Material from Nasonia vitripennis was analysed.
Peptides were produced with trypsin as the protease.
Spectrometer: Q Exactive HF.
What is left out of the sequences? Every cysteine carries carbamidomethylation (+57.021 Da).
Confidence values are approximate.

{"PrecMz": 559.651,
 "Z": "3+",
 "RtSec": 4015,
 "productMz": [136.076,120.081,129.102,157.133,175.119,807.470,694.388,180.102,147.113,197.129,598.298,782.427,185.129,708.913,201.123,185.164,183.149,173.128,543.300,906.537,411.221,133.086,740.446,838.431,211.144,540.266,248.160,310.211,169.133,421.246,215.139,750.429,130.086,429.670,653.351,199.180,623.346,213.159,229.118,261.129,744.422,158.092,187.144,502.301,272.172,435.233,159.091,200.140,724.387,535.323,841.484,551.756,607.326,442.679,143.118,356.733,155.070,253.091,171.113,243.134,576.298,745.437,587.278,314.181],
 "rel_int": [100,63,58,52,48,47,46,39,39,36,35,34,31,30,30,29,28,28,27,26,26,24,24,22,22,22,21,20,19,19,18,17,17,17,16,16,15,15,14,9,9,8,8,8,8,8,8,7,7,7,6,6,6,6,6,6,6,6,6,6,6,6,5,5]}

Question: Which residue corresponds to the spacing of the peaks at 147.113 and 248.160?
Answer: The residue matching the gap of 101.047 is threonine (T), residue mass 101.048.

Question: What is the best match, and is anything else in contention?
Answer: IM(+15.99)IRPLVNALEYTK
Match probability: 0.99
Next best: n/a

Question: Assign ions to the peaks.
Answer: 147.113 -> y1, 248.160 -> y2, 411.221 -> y3, 540.266 -> y4, 653.351 -> y5, 724.387 -> y6, 838.431 -> y7, 708.913 -> y12++, 782.427 -> y13++, 261.129 -> b2, 314.181 -> b5++, 740.446 -> b6, 129.102 -> y1-H2O, 130.086 -> y1-NH3, 750.429 -> y13-CH4SO++, 197.129 -> b2-CH4SO, 310.211 -> b3-CH4SO, 136.076 -> imm Y

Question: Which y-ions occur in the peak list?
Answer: y1, y2, y3, y4, y5, y6, y7, y12 and y13.

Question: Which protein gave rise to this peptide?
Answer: Leucine-rich PPR motif-containing protein, mitochondrial (A0A7M7LV84), residues 528 to 541.

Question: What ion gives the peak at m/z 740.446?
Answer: Identity of m/z 740.446: b6 - the first 6 residues (IMIRPL), charge 1+.